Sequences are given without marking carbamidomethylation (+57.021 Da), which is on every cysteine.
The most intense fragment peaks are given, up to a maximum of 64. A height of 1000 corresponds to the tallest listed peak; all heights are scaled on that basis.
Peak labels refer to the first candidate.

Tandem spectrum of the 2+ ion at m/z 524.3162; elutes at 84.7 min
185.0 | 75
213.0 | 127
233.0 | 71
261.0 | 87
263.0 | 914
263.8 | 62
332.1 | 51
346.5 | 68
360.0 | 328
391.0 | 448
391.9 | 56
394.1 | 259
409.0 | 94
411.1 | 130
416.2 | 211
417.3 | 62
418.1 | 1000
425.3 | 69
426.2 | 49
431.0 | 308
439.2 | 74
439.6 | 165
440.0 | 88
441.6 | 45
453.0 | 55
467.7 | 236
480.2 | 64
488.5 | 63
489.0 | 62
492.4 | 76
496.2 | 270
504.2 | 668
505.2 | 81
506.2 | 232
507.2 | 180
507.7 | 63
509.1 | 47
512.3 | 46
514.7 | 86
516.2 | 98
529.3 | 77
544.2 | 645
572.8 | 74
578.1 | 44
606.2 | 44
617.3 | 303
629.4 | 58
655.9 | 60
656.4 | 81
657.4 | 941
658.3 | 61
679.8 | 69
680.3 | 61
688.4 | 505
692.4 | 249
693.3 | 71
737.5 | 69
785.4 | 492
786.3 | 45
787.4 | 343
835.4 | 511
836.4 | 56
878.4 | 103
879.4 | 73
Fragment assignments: 185.0: a2 | 213.0: b2 | 263.0: y2 | 332.1: a3 | 360.0: b3 | 391.0: y3 | 391.9: y3 13C | 418.1: y7 2+ | 431.0: b4 | 467.7: y8 2+ | 504.2: y4 | 505.2: y4 13C | 544.2: b5 | 617.3: y5 | 657.4: b6 | 658.3: b6 13C | 688.4: y6 | 785.4: b7 | 786.3: b7 13C | 835.4: y7 | 836.4: y7 13C
Top candidate: IVM(ox)AIIKPF [0.99]
Molecular formula: C51H86N10O11S
Precursor error: -1.9 ppm
Share of listed intensity explained: 64%
Observed mass: 1046.618 Da
Order not shown by the fragments: P8-F9

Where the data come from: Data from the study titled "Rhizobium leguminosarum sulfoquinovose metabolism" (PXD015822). The biological source of the sample is Rhizobium cf. leguminosarum. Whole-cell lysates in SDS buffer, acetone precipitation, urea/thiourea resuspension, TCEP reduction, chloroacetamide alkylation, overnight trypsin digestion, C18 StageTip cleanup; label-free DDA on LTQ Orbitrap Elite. Recorded for this sample: material: whole cell lysate; treatment: sulfoquinovose. Protease: trypsin. MS/MS on LTQ Orbitrap Elite, fragmentation by CID. The fragment scans are low resolution (about ±0.5 m/z).